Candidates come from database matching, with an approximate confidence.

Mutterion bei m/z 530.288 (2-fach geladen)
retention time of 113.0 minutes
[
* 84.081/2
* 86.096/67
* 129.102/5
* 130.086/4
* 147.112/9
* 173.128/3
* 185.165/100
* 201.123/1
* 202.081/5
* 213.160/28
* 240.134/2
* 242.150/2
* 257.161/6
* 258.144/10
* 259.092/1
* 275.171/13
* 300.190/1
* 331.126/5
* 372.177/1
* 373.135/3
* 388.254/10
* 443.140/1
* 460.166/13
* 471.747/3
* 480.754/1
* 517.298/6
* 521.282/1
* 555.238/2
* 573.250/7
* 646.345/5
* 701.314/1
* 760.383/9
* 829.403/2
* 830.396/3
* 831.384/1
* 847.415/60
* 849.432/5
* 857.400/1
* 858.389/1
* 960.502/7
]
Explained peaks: 84.081 -> immonium K-NH3, 86.096 -> immonium L/I, 129.102 -> y1-H2O, 130.086 -> y1-NH3, 147.112 -> y1, 173.128 -> int LS-CO, 185.165 -> a2, 201.123 -> int LS, 202.081 -> int SN, 213.160 -> b2, 242.150 -> int IQ, 257.161 -> y2-H2O, 258.144 -> y2-NH3, 259.092 -> int EE, 275.171 -> y2, 300.190 -> b3, 331.126 -> int SNE, 372.177 -> y6-NH3²⁺, 373.135 -> int NEE, 388.254 -> y3, 460.166 -> int SNEE, 471.747 -> y8-H2O²⁺, 480.754 -> y8²⁺, 517.298 -> y4, 521.282 -> precursor-H2O²⁺, 646.345 -> y5, 760.383 -> y6, 829.403 -> y7-H2O, 830.396 -> y7-NH3, 847.415 -> y7, 960.502 -> y8
Candidates:
* VLSNEEIQK | firm
Modifications: none | Formula: C45H78N12O17 | Theoretical neutral mass: 1058.5608 Da | Share of listed intensity explained: 95% | Bonds covered: 8 of 8 | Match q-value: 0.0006 | From protein: UPF0323 lipoprotein HP_0232 (HP_0232, O25018) | Neutral mass: 1058.561 Da | Residues whose order the peaks leave open: none

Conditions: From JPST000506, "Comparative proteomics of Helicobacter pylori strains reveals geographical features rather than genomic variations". Experimental condition: organism: Helicobacter pylori. Protein cleavage by trypsin.